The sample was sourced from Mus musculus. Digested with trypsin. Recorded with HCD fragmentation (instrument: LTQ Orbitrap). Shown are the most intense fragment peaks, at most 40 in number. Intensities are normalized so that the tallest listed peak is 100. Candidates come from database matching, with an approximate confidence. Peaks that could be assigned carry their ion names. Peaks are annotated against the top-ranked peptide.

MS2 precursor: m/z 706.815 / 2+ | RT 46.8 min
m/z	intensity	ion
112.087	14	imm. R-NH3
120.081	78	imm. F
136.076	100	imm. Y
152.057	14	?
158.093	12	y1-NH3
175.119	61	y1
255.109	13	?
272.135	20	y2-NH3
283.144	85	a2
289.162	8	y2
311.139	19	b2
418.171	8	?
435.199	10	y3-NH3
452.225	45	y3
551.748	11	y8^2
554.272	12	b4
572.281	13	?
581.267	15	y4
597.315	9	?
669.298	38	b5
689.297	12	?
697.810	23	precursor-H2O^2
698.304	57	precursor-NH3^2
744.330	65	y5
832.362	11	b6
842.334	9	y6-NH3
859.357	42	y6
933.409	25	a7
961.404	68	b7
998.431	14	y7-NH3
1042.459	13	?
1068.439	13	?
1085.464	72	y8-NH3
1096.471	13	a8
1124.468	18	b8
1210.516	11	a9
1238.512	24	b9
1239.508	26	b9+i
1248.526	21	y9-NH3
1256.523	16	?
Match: FYSRDYEYNR (99%)
PTMs: none
Explained intensity: 90%
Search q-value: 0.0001